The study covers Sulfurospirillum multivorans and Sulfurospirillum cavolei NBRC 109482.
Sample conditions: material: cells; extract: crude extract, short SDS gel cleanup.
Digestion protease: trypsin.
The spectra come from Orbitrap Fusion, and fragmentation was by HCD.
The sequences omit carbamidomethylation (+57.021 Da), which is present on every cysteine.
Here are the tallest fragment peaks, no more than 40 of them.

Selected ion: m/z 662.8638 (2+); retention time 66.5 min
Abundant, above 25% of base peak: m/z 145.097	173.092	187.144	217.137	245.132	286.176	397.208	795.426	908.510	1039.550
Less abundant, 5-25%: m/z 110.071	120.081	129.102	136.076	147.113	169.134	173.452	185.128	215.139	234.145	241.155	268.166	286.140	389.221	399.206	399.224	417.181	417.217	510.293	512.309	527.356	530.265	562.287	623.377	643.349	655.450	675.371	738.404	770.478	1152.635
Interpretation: TAIMLGDILYSK
Confidence: near certain, 99%
Modified residues: none | Molecular formula: C60H101N13O18S | Monoisotopic mass: 1323.7108 Da | Mass error: +1.7 ppm | Intensity explained: 82% | Observed mass: 1323.713 Da | Stretches of unproven order: T1-A2
Ions assigned:
795.426,y7
908.510,y8
173.092,b2
286.176,b3
1039.550,y9
145.097,a2
397.208,y3
217.137,internal-IM-CO
245.132,internal-IM
510.293,y4
234.145,y2
623.377,y5
286.140,internal-LGD
417.217,b4
1152.635,y10
399.224,internal-LGDI
129.102,y1-H2O
399.206,b4-H2O
147.113,y1
738.404,y6
136.076,imm Y
417.181,internal-MLGD
268.166,b3-H2O
185.128,internal-AI
389.221,a4